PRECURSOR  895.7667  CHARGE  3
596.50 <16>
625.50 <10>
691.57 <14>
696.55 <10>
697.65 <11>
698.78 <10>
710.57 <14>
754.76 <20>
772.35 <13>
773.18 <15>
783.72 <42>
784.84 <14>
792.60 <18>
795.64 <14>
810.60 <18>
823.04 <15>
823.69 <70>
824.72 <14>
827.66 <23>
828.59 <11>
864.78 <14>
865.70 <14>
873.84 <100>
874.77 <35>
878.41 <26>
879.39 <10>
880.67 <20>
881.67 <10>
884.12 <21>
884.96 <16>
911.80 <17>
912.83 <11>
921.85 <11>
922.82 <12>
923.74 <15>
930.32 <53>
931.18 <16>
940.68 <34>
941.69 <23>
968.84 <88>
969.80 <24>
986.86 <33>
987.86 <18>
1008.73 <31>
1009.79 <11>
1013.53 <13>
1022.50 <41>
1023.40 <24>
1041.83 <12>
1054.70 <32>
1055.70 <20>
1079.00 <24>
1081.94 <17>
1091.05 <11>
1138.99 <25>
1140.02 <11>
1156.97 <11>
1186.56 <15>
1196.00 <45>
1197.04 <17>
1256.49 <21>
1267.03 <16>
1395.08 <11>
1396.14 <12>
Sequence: DAQNTLALLTTFNEVDM(+15.99)TNAM(+15.99)ALR 90%
Calculated monoisotopic mass: 2684.2786 Da | Error: -0.1 ppm | Matched intensity: 35% | Bonds covered: 10 of 23 | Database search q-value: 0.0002 | Order not fixed by the main ion series: D1-Q3, N4-T5, L6-A7, T11-V15, D16-M17, N19-L23
Peaks accounted for: y(6) at 691.57; y(7) at 792.60; y(9) at 1054.70; y(14) 2+ at 823.04; y(15) 2+ at 873.84; y(16) 2+ at 930.32; y(17) 2+ at 986.86; y(19) 2+ at 1079.00; y(21) 2+ at 1186.56; b(8) at 827.66; b(9) at 940.68; b(10) at 1041.83; b(23) 2+ at 1256.49; b(6)-H2O at 625.50; b(7)-H2O at 696.55; b(8)-NH3 at 810.60; b(9)-NH3 at 923.74; b(8) isotope at 828.59; b(9) isotope at 941.69; y(9) isotope at 1055.70

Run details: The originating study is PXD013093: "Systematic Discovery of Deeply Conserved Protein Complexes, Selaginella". Source organism: Selaginella moellendorffii. Experimental condition: run type: fraction series; material: green tissue; extract: native protein extract, size exclusion chromatography; fraction: SEC fraction 04. Digest: trypsin. The mass spectrometer used for acquisition was Orbitrap Fusion Lumos. Fragment tolerance: 0.5 m/z.